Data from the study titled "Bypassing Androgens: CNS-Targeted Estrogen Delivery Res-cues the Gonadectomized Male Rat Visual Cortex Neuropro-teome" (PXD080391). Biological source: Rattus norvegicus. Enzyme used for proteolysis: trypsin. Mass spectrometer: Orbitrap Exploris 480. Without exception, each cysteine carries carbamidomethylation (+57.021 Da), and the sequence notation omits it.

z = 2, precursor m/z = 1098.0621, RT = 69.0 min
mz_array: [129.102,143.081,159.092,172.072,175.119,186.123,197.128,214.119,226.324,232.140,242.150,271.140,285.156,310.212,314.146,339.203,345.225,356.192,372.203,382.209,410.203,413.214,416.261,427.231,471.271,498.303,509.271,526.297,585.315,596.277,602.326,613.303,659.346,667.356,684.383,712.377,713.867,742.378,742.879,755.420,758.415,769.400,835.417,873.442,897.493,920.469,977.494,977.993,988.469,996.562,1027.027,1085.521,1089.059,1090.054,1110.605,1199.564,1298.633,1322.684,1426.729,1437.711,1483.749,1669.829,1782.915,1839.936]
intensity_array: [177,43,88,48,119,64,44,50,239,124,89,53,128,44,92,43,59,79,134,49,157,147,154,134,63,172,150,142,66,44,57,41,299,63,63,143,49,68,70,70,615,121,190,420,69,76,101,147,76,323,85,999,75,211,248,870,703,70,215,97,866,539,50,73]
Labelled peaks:
143.08 b2
159.09 Imm-W
172.07 int(NG)
175.12 y1
186.12 int(GK)
214.12 int(VN)
232.14 y2
242.15 b3
271.14 int(VNG)
285.16 int(AVN)
345.23 y3
356.19 b4
372.20 int(WGK)
413.21 b5
416.26 y4
471.27 int(WGKV)
498.30 a6
509.27 b6-NH3
526.30 b6
602.33 y6
659.35 y7
684.38 a7
712.38 b7
713.87 y14^2+
742.38 y15^2+
742.88 y15^2+ M+1
758.42 y8
769.40 b8
835.42 y16^2+
873.44 y9
897.49 b9
920.47 y18^2+
977.49 y19^2+
977.99 y19^2+ M+1
988.47 y10
996.56 b10
1027.03 y20^2+
1085.52 y11
1089.06 precursor-H2O^2+
1110.61 b11
1199.56 y12
1298.63 y13
1322.68 b13
1426.73 y14
1437.71 b14
1483.75 y15
1669.83 y16
1782.92 y17
1839.94 y18
Call: AAVNGLWGKVNPDDVGGEALGR
Reliability: very high
Modifications: none
Calculated monoisotopic mass: 2194.1131 Da
Precursor mass error: -1.6 ppm
Cleavages seen: 19 of 21
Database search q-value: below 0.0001